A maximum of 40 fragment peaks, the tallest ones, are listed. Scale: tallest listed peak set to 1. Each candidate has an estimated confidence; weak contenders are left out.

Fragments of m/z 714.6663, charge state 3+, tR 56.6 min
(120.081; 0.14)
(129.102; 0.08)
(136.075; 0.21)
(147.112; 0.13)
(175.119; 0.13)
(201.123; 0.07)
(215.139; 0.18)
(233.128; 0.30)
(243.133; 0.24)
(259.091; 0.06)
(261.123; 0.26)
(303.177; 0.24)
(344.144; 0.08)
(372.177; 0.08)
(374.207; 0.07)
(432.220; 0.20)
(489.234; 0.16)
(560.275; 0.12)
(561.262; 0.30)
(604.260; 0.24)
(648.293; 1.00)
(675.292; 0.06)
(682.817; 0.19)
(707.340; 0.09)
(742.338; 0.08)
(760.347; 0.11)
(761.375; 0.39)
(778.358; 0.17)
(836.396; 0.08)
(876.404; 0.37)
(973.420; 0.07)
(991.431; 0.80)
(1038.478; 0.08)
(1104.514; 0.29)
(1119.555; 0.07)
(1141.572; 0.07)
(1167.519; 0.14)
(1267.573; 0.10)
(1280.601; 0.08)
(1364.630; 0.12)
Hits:
- LEESTFAPYIDDLSEEQR (confidence 99%)
Modified residues: none; Chemical formula: C93H140N22O36; Monoisotopic mass: 2140.9801 Da; Bond coverage: 13 of 17; Measured neutral mass: 2140.977 Da; Order not fixed by the main ion series: L1-E2, S4-A7
Annotated peaks:
175.119  y1 +R
303.177  y2 +Q
432.220  y3 +E
561.262  y4 +E
648.293  y5 +S
761.375  y6 +L
876.404  y7 +D
991.431  y8 +D
1104.514  y9 +I
1267.573  y10 +Y
1364.630  y11 +P
682.817  y11(2+)
243.133  b2 +LE
372.177  b3 +E
778.358  b7
1038.478  b9 +PY
973.420  y8-H2O
760.347  b7-H2O
215.139  a2
201.123  int(LS)
233.128  int(PY-CO)
259.091  int(EE)
261.123  int(PY)
344.144  int(IDD)
374.207  int(PYI)
489.234  int(PYID)
604.260  int(PYIDD)
120.081  imm(F)
136.075  imm(Y)

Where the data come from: Species sampled: Homo sapiens. Which fragmentation method? HCD.